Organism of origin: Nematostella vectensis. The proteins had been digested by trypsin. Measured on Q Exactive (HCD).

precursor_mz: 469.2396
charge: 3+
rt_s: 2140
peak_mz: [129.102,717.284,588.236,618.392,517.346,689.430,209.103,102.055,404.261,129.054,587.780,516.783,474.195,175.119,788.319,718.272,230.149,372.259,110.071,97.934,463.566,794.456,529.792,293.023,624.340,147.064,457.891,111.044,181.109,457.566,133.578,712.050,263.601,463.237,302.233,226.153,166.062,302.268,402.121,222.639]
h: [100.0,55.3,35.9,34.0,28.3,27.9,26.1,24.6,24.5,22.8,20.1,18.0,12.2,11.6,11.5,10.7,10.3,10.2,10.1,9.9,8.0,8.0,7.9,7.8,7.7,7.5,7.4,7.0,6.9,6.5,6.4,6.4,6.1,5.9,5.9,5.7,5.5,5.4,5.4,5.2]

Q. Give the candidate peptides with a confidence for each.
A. RSDDNEATLTKR
Confidence: high, 99%
Next best: nothing close

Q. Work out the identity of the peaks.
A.
  175.119 y1+
  404.261 y3+
  517.346 y4+
  618.392 y5+
  689.430 y6+
  474.195 b4+
  588.236 b5+
  717.284 b6+
  788.319 b7+
  463.237 prec-H2O+++
  463.566 prec-NH3+++
  230.149 internal TK
  102.055 immonium E

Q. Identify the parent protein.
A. Adenylate kinase (NEMVEDRAFT_v1g140375, A7T0G9), residues 173 to 184.

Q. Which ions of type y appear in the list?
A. y1, y3, y4, y5 and y6.

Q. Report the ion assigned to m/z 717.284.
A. Peak m/z 717.284 -> b6+: the first 6 residues (RSDDNE), charge 1+.